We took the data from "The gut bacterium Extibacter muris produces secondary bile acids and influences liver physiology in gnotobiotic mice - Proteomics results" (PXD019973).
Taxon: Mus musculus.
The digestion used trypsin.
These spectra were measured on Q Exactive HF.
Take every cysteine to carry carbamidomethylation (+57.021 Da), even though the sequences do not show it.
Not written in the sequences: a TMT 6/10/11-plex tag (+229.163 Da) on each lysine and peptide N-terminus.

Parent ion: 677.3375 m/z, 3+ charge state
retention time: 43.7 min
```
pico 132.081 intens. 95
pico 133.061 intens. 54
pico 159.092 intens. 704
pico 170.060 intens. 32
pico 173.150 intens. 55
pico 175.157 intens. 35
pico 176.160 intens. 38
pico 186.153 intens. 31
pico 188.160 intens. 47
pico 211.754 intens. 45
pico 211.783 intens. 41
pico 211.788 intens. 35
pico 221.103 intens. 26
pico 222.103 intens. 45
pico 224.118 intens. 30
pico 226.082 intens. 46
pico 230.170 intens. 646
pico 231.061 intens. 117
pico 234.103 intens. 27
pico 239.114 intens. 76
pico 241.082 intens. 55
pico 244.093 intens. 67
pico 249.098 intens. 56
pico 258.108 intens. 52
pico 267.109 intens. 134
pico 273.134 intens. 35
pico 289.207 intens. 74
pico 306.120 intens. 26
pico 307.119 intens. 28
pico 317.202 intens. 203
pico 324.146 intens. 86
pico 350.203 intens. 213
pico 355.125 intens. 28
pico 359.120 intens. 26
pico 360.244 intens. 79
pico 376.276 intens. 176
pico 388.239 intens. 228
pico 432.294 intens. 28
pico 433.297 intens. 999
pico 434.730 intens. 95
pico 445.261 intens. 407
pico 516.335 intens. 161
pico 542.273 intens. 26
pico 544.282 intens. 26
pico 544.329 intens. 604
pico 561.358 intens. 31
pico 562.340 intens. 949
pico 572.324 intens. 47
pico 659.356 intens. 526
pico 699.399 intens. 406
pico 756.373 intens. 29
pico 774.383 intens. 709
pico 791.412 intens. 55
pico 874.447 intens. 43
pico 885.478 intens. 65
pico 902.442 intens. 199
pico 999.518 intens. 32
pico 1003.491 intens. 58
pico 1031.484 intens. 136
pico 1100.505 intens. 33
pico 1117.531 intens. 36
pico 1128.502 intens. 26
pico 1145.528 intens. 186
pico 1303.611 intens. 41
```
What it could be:
  SAGVDDQENWHEGK (confidence 99%)
Mods: only the fixed ones | Formula: C81[13C]8H134N22[15N]2O30 | Calculated mass: 2028.9907 Da | Error: -0.0 ppm | Intensity explained: 88% | Bond coverage: 13 of 13 | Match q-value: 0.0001 | Protein: Cytosol aminopeptidase (Lap3, Q9CPY7) | Protein positions: 105-118 | Taxon: Mus musculus
Peak assignments: 159.092 W immonium; 230.170 cleaved tag; 231.061 int DD; 239.114 int HE-CO; 244.093 int DQ; 249.098 int HE-H2O; 258.108 int QE; 267.109 int HE; 289.207 a1; 317.202 b1; 324.146 int WH; 350.203 y4^2; 359.120 int DDQ; 360.244 a2; 376.276 y1; 388.239 b2; 433.297 y2; 434.730 y5-NH3^2; 445.261 b3; 516.335 a4; 544.329 b4; 562.340 y3; 659.356 b5; 699.399 y4; 756.373 b6-H2O; 774.383 b6; 874.447 a7; 885.478 y5; 902.442 b7; 999.518 y6; 1003.491 a8; 1031.484 b8; 1117.531 a9; 1128.502 b9-NH3; 1145.528 b9